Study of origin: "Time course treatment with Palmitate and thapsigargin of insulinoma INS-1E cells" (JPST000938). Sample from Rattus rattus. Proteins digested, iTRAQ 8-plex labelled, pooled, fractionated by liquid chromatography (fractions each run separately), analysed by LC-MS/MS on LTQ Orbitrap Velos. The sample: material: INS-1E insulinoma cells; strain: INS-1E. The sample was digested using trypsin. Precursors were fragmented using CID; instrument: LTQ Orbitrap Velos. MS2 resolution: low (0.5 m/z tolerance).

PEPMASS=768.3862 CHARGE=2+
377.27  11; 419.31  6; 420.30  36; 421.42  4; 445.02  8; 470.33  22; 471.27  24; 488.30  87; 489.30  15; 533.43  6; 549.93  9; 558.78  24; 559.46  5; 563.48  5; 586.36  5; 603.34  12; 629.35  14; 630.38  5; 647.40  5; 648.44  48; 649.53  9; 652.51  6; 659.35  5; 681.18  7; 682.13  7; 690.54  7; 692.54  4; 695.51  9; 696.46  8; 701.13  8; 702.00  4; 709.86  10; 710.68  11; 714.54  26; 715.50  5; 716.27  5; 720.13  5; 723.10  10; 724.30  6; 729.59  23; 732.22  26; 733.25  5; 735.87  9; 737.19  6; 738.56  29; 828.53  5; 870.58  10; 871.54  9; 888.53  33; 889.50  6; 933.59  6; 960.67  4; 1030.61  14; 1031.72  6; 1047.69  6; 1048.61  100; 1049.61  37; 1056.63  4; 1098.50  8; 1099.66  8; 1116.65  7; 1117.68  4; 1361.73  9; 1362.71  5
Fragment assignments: 420.30 b1 | 421.42 b1 iso1 | 470.33 y4-H2O | 471.27 y4-NH3 | 488.30 y4 | 489.30 y4 iso1 | 533.43 b2 | 549.93 y9-H2O^2+ | 558.78 y9^2+ | 586.36 y5-NH3 | 603.34 y5 | 648.44 b3 | 649.53 b3 iso1 | 888.53 y7 | 889.50 y7 iso1 | 933.59 b5 | 1030.61 b6-H2O | 1031.72 b6-H2O iso1 | 1048.61 b6 | 1049.61 b6 iso1 | 1098.50 y9-H2O | 1099.66 y9-NH3 | 1116.65 y9 | 1117.68 y9 iso1 | 1361.73 b9 | 1362.71 b9 iso1
Candidate: (itraq8)-DLDREDQGQR (confidence 99%)
Elemental formula: C54[13C]7H102N21[15N]O24
Monoisotopic mass: 1534.7643 Da
Precursor mass error: -4.2 ppm
Matched intensity: 62%
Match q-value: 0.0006
Measured neutral mass: 1534.758 Da
Order not shown by the fragments: R4-E5, Q7-Q9